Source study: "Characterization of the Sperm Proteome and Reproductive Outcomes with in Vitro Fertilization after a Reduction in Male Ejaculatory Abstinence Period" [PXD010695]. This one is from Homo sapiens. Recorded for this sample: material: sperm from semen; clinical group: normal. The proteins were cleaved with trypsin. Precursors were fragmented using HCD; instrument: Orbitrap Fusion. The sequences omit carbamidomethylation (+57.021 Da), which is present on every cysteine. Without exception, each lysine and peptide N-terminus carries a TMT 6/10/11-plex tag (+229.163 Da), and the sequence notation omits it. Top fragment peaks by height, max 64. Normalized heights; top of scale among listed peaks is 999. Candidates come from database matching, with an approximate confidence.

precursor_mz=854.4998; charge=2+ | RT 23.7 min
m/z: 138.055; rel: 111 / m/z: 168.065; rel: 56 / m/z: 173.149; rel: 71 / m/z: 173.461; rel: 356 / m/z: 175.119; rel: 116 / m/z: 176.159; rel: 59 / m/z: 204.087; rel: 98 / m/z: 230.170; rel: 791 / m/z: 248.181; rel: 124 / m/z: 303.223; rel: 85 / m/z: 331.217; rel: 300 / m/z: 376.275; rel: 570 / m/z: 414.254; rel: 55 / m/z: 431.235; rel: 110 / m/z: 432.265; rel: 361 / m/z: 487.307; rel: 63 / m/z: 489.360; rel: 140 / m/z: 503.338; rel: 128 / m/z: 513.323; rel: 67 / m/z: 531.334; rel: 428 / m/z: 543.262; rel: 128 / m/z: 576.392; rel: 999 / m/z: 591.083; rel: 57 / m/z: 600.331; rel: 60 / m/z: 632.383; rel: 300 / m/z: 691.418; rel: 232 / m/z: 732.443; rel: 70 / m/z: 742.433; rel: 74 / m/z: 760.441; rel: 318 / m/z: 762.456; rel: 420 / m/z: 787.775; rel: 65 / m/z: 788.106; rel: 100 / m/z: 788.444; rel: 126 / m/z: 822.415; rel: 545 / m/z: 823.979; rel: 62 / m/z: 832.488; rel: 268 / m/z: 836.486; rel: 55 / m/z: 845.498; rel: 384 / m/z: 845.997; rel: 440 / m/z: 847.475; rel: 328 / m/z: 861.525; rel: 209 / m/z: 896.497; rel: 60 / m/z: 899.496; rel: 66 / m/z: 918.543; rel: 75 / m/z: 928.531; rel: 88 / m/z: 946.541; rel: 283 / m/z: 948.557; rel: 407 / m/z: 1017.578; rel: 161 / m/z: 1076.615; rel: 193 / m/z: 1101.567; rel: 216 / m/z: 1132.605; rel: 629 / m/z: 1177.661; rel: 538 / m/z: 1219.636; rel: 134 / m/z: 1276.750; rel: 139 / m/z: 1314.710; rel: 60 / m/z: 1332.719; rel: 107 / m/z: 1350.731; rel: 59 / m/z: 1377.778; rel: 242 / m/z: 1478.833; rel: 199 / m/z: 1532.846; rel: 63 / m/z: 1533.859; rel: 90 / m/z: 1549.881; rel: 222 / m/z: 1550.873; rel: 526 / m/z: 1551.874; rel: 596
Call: TTVTQSVADSLK
Estimated confidence: 99%
Mods: only the fixed ones | Molecular formula: C68[13C]8H132N16[15N]2O25 | Monoisotopic mass: 1706.9820 Da | Precursor error: +1.8 ppm | Explained intensity: 66% | Backbone bonds with an ion: 11 of 11 | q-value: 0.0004 | Taxon: Homo sapiens | Order not shown by the fragments: none
Fragment ions: 230.170 cleaved tag; 303.223 a1; 331.217 b1; 376.275 y1; 414.254 b2-H2O; 432.265 b2; 489.360 y2; 503.338 a3; 513.323 b3-H2O; 531.334 b3; 576.392 y3; 632.383 b4; 691.418 y4; 732.443 a5; 742.433 b5-H2O; 760.441 b5; 762.456 y5; 845.498 parent-H2O(2+); 845.997 parent-H2O(2+) M+1; 847.475 b6; 861.525 y6; 918.543 a7; 928.531 b7-H2O; 946.541 b7; 948.557 y7; 1017.578 b8; 1076.615 y8; 1132.605 b9; 1177.661 y9; 1219.636 b10; 1314.710 b11-H2O; 1332.719 b11; 1377.778 y11